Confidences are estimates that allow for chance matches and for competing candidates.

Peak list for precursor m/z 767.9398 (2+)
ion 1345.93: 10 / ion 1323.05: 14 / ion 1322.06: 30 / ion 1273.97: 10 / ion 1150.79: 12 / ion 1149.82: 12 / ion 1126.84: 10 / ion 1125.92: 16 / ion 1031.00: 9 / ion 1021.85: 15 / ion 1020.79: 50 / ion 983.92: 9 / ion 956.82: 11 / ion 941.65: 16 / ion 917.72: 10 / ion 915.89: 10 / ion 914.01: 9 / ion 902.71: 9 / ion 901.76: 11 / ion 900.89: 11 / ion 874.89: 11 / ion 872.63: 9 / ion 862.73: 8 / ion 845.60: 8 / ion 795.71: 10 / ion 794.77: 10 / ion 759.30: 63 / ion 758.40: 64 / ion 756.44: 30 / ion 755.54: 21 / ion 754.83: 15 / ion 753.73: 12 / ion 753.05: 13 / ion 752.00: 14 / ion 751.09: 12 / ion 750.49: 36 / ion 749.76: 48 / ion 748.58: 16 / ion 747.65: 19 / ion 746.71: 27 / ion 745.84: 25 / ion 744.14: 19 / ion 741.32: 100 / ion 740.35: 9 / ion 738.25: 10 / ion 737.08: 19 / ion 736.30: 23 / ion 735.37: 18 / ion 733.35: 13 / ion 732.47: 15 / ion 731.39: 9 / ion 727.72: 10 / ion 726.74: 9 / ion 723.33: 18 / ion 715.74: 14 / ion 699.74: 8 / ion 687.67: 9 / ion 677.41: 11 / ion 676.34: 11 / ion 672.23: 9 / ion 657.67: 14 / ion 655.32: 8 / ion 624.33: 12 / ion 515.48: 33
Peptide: GRPVPSTLPDVAGLR 90%
Modified residues: none
Molecular formula: C67H115N21O20
Bonds covered: 5 of 14
Observed mass: 1533.865 Da
Residues the ladder does not order: G1-R2, P3-V4, P5-S6, T7-L8, P9-D10, V11-R15
Labelled peaks: y5 515.48 | y7 727.72 | y9 941.65 | b10 1020.79 | b10 M+1 1021.85 | y11 1125.92 | y11 M+1 1126.84 | y13 1322.06 | y13 M+1 1323.05

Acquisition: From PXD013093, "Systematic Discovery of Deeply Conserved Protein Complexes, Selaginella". The sample analysed here came from Selaginella moellendorffii. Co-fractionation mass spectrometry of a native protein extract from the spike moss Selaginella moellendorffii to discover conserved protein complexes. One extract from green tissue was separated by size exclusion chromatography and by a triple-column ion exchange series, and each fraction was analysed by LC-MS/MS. The sample: run type: fraction series; material: green tissue; extract: native protein extract, size exclusion chromatography; fraction: SEC fraction 23. Protein cleavage by trypsin. MS/MS acquired on Orbitrap Fusion Lumos. Fragment tolerance: 0.5 m/z.